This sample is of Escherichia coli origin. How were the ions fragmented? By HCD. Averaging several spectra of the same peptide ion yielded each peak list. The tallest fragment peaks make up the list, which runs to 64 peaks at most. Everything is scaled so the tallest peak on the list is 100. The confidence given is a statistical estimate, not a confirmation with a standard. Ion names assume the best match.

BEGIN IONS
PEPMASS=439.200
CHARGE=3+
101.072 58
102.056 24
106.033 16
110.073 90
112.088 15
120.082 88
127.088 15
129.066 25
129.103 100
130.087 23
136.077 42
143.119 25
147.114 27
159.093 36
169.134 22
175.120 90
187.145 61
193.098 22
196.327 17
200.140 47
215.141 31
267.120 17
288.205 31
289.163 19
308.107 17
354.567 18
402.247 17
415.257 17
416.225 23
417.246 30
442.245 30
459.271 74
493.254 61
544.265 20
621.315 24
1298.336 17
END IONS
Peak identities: 175.120 y1 +R; 289.163 y2 +N; 493.254 y4 +GF; 621.315 y5 +Q; 308.107 b2 +FC(+57.02); 101.072 Imm-Q; 112.088 Imm-R-NH3; 120.082 Imm-F
Proposed sequence: FC(+57.02)STAQQGFNR
Certainty: 99%
Calculated monoisotopic mass: 1314.5775 Da | Protein: Dual-specificity RNA methyltransferase RlmN (rlmN, P36979) | Taxon: Escherichia coli | Residues the ladder does not order: F1-C2, S3-Q6, G8-F9